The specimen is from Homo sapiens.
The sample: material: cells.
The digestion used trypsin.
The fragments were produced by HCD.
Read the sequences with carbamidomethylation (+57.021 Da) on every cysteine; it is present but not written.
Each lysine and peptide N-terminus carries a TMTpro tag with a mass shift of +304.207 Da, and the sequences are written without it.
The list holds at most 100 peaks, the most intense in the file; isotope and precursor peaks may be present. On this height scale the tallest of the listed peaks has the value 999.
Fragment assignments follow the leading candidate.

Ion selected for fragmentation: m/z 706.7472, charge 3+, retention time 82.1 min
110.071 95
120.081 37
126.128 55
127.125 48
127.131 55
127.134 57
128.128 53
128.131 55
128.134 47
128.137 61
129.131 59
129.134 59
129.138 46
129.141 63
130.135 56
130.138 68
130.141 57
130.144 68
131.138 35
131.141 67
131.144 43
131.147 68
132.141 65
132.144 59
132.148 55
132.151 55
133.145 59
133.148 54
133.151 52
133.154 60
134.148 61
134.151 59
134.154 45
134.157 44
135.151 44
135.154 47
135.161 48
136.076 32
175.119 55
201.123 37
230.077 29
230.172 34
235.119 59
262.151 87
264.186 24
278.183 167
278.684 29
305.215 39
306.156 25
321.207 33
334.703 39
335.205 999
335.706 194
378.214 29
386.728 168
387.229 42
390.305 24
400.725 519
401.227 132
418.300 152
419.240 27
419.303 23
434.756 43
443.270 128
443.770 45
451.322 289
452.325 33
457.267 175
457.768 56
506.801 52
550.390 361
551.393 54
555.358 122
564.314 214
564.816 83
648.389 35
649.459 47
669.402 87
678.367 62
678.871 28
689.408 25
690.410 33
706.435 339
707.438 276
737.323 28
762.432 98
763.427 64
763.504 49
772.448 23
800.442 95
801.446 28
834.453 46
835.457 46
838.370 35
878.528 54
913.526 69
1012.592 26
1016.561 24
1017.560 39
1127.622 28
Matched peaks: y1 +K at 451.322, y2 +V at 550.390, y3 +V at 649.459, y4 +N at 763.504, y5 +D at 878.528, b1 +L at 418.300, b2 +H at 555.358, b2 2+ at 278.183, b3 +N at 669.402, b3 2+ at 335.205, b4 +M at 800.442, b4 2+ at 400.725, b5 +I at 913.526, b5 2+ at 457.267, b6 +V at 1012.592, b6 2+ at 506.801, b7 +D at 1127.622, b7 2+ at 564.314, b9 2+ +LD at 678.367, b12 2+ +NVV at 834.453, a1 at 390.305, a4 at 772.448, DN internal at 230.077, imm H at 110.071, cleaved tag at 305.215, tag reporter at 126.128, tag reporter at 127.125, tag reporter at 127.131, tag reporter at 127.134, tag reporter at 128.128, tag reporter at 128.131, tag reporter at 128.134, tag reporter at 128.137, tag reporter at 129.131, tag reporter at 129.134, tag reporter at 129.138, tag reporter at 129.141, tag reporter at 130.135, tag reporter at 130.138, tag reporter at 130.141, tag reporter at 130.144, tag reporter at 131.138, tag reporter at 131.141, tag reporter at 131.144, tag reporter at 131.147, tag reporter at 132.141, tag reporter at 132.144, tag reporter at 132.148, tag reporter at 132.151, tag reporter at 133.145, tag reporter at 133.148, tag reporter at 133.151, tag reporter at 133.154, tag reporter at 134.148, tag reporter at 134.151, tag reporter at 134.154, tag reporter at 134.157, tag reporter at 135.151, tag reporter at 135.154, tag reporter at 135.161, b2 2+ isotope at 278.684, b3 2+ isotope at 335.706, b4 2+ isotope at 401.227, b1 isotope at 419.303, y1 isotope at 452.325, b5 2+ isotope at 457.768, y2 isotope at 551.393, b7 2+ isotope at 564.816, b9 2+ isotope at 678.871, b4 isotope at 801.446
Rank 1: LHNMIVDLDNVVK
Confidence: confident
PTMs: only the fixed ones
Molecular formula: C82[13C]14H162N20[15N]4O26S
Matched intensity: 76%
Bonds covered: 12 of 12
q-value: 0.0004
Source protein: MICOS complex subunit MIC60 (IMMT, Q16891)
Taxon: Homo sapiens